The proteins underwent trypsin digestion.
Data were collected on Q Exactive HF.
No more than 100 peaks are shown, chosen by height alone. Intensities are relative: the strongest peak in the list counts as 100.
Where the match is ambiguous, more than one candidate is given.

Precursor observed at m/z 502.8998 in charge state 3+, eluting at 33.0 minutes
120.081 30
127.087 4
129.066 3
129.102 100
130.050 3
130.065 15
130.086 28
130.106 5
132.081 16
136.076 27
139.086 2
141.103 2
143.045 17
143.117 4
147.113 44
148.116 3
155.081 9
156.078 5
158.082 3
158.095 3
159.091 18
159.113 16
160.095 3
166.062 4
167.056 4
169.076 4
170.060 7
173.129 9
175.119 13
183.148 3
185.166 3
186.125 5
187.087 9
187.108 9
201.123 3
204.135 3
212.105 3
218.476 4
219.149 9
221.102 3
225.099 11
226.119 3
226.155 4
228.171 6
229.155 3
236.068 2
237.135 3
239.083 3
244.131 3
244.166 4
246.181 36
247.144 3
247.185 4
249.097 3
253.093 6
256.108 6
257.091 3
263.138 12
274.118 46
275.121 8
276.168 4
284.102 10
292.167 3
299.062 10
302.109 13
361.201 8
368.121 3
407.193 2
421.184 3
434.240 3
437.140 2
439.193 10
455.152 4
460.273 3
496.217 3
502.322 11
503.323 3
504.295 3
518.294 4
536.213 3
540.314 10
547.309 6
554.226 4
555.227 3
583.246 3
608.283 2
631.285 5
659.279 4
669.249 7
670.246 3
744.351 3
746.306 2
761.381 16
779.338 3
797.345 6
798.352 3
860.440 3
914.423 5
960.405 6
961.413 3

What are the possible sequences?
DWYKDDHSVDVK - 99%

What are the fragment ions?
129.10: y1-H2O; 130.09: y1-NH3; 136.08: Y immonium; 147.11: y1; 148.12: y1 iso1; 159.09: W immonium; 160.10: W immonium iso1; 228.17: y2-H2O; 229.16: y2-NH3; 246.18: y2; 247.19: y2 iso1; 274.12: a2; 275.12: a2 iso1; 284.10: b2-H2O; 302.11: b2; 361.20: y3; 368.12: int(DDH); 407.19: int(YKD); 439.19: int(DHSV); 455.15: int(DDHS); 460.27: y4; 496.22: int(KDDH); 547.31: y5; 914.42: y8

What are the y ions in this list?
y1, y2, y3, y4, y5 and y8.